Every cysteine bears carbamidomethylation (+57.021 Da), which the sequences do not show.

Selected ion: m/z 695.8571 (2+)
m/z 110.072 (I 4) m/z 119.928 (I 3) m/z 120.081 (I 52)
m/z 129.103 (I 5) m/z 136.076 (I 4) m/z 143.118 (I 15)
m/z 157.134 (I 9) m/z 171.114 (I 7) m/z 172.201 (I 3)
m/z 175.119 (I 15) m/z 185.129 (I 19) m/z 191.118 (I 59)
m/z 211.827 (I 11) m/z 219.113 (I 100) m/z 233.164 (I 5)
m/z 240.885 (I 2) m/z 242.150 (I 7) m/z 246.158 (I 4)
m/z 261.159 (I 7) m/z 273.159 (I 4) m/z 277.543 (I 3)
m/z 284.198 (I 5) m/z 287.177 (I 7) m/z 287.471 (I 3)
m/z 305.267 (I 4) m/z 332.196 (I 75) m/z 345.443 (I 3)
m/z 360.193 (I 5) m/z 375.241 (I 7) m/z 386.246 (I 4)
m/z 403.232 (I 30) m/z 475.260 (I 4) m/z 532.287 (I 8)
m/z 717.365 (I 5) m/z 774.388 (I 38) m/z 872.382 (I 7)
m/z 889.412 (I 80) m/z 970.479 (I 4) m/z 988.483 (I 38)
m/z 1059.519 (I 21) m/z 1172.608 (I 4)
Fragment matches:
175.12	y1 +R
246.16	y2 +A
475.26	y5 +AAS
532.29	y6 +G
717.37	y8 +GQ
774.39	y9 +G
889.41	y10 +N[+0.9840]
988.48	y11 +V
1059.52	y12 +A
1172.61	y13 +L
219.11	b2 +AF
332.20	b3 +L
403.23	b4 +A
872.38	y10-NH3
191.12	a2
375.24	a4
143.12	internal AV-CO
157.13	internal LA-CO
171.11	internal AV
185.13	internal LA
233.16	internal FL-CO
261.16	internal FL
284.20	internal LAV
120.08	imm(F)
Ranking:
* AFLAVN[+0.9840]GGQGAASAR - 0.99
Modifications: deamidation on N6; Elemental formula: C59H95N19O20; Theoretical neutral mass: 1389.7001 Da; Precursor mass error: -0.3 ppm; Cleavages seen: 10 of 14; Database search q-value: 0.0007; Protein: Ribonucleoside-diphosphate reductase (nrdA, Q0K6R1); Location: 60-74; Residues the ladder does not order: A1-F2, G8-Q9, A11-S13

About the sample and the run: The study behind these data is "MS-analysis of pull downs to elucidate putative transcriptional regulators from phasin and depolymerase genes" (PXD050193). Sample source (organism): Cupriavidus necator H16. Proteins were cut into peptides with trypsin. Tandem mass spectra were obtained on Q Exactive HF. Peaks come from MaxQuant's processed lists, in which most multiply charged fragments are given as 1+.